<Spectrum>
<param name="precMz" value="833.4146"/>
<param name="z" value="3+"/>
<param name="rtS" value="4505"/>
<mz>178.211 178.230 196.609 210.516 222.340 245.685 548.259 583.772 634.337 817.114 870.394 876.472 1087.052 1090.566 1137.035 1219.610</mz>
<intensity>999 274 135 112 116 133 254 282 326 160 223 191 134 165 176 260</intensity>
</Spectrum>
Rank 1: SC[Carbamidomethyl]FGHPLAPQALEDVK[GG]TVVC[Carbamidomethyl]R - 0.90
Mods: carbamidomethylation on C2, a diglycine remnant of ubiquitin on K16 and carbamidomethylation on C20 | Calculated monoisotopic mass: 2497.2206 Da | Mass error: +0.5 ppm | Backbone bonds with an ion: 7 of 20 | Taxon: Homo sapiens | Observed mass: 2497.222 Da
Assignments: 548.259 is b10++, 583.772 is b11++, 634.337 is y5, 870.394 is b8, 876.472 is y6, 1090.566 is y8, 1219.610 is y9

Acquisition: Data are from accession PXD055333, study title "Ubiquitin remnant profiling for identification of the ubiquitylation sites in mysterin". The sample was sourced from Homo sapiens. Sample conditions: strain: HEK293T; material: cells; genotype: mysterin RING finger and RZ finger mutant (H4014N/H4509A) overexpression; extract: K-ε-GG ubiquitin remnant peptide enrichment. The digesting enzyme was trypsin. Setup: Orbitrap Fusion Lumos, HCD.